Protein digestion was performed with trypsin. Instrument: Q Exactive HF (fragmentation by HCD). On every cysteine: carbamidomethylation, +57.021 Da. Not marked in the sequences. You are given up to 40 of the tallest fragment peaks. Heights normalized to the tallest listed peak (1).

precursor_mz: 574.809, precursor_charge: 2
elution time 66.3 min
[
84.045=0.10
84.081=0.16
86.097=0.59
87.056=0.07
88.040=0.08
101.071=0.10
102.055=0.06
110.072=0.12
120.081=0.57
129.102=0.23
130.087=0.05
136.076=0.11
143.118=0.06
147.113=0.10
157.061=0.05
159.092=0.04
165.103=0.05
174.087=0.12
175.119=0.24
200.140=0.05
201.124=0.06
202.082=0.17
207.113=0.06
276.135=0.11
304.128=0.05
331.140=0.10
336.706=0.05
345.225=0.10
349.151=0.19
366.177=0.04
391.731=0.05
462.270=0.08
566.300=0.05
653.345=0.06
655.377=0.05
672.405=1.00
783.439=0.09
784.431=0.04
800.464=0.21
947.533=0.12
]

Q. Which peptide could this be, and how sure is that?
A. NSFQPISSLR, near certain

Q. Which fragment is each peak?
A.
  84.045 immonium Q-17
  86.097 immonium L/I
  87.056 a1
  101.071 immonium Q
  120.081 immonium F
  174.087 a2
  175.119 y1
  201.124 IS internal
  202.082 b2
  276.135 FQ internal
  331.140 b3-18
  336.706 y6^2
  349.151 b3
  391.731 y7-18^2
  462.270 y4
  566.300 parent-17^2
  655.377 y6-17
  672.405 y6
  783.439 y7-17
  800.464 y7
  947.533 y8

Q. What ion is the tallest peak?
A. It is y6 at m/z 672.405: the last 6 residues (PISSLR), charge 1+.

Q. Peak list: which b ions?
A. b2 and b3.

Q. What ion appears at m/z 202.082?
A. m/z 202.082: b2, the first 2 residues (NS), charge 1+.

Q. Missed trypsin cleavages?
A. No, none.